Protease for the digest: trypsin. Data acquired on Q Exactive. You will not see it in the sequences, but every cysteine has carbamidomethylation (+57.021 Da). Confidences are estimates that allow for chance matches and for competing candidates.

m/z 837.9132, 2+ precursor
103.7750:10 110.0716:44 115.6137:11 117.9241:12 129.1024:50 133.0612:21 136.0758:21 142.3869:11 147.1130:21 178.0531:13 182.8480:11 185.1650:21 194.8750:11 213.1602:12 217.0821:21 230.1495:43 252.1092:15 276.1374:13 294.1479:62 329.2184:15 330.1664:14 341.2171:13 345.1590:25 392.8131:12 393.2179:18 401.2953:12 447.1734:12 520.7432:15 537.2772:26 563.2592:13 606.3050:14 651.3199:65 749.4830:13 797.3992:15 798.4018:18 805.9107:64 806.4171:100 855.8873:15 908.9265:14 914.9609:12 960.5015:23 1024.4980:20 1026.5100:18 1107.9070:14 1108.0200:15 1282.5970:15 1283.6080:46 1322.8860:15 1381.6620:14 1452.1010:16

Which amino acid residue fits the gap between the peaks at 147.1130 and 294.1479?
The residue matching the gap of 147.0349 is methionine (M) with oxidation, residue mass 147.0354.

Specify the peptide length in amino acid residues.
Number of residues: 15.

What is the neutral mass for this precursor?
It is 1673.812 Da, since (m/z − 1.00728) × 2 gives that value.

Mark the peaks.
806.4171 [p-CH4SO++ isotope], 651.3199 [b7+], 805.9107 [p-CH4SO++], 294.1479 [y2+], 129.1024 [y1-H2O+], 110.0716 [H immonium], 230.1495 [y2-CH4SO+], 537.2772 [b6+], 960.5015 [y8-CH4SO+], 136.0758 [Y immonium], 147.1130 [y1+], 1024.4980 [y8+], 798.4018 [y6+], 393.2179 [y3+], 520.7432 [b10++], 329.2184 [y3-CH4SO+], 1282.5970 [b12+], 1381.6620 [b13+], 276.1374 [y2-H2O+]

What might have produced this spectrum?
IAGASHNPEYLEVM(ox)K
Match confidence: secure

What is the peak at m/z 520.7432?
The ion at m/z 520.7432 is b10++, corresponding to the first 10 residues (IAGASHNPEY), charge 2+.

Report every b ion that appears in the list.
b6, b7, b10, b12 and b13.